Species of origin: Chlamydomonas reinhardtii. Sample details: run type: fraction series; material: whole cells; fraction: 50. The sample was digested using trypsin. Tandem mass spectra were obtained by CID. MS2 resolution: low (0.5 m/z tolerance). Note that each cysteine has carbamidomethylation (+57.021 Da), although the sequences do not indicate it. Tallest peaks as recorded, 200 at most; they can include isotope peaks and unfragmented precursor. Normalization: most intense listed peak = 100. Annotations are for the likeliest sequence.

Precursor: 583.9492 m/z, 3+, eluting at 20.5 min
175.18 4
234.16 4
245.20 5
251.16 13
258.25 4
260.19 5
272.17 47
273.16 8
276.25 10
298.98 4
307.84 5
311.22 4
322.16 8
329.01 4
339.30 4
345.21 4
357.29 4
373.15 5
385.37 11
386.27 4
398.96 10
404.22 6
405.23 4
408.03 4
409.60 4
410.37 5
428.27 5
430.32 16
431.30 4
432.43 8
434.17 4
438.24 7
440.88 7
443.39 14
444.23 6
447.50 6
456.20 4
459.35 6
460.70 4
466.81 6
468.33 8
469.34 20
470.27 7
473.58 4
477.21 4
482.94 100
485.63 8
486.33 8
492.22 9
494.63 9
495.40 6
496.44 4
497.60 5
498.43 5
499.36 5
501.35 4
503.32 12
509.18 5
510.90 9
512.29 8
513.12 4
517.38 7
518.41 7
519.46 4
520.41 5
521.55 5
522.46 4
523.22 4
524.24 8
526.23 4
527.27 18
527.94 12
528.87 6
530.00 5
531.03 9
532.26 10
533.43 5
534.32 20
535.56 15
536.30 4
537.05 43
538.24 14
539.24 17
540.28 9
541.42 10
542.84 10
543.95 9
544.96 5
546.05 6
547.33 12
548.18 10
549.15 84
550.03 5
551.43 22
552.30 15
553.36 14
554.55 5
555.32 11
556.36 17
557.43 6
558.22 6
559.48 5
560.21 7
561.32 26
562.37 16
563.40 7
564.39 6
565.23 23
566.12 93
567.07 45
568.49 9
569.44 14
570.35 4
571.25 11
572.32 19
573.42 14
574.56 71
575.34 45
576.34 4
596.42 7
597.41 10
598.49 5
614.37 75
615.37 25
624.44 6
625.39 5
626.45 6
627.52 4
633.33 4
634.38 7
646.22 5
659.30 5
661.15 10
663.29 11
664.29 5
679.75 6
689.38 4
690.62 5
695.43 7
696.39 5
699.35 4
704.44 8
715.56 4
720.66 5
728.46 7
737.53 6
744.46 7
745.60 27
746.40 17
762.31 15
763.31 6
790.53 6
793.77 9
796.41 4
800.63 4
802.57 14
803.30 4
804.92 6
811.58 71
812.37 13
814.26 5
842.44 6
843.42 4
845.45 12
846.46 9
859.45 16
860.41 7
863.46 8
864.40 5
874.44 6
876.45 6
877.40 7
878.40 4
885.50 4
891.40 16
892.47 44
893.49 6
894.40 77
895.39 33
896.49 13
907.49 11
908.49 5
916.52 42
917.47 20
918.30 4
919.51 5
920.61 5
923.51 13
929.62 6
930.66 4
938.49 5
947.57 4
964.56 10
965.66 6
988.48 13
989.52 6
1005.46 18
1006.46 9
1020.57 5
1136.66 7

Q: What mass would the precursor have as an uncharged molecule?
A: The calculation (m/z − 1.00728) × 3 returns 1748.826 Da.

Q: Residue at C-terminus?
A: Lysine, i.e. K.

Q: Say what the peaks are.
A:
mz,ion
276.25,y2
404.22,y3
517.38,y4
614.37,y5
745.60,y6
859.45,y7
430.32,y7^2+
988.48,y8
811.58,y13^2+
260.19,b2
663.29,b5
762.31,b6
891.40,b7
1005.46,b8
597.41,y5-17
503.32,b4 or b8^2+
802.57,b13^2+ or y13-18^2+
598.49,y5-17 isotope
615.37,y5 isotope
664.29,b5 isotope
763.31,b6 isotope
860.41,y7 isotope
989.52,y8 isotope
1006.46,b8 isotope

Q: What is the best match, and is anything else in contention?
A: {"KMNECVENMPLKEK": 0.99}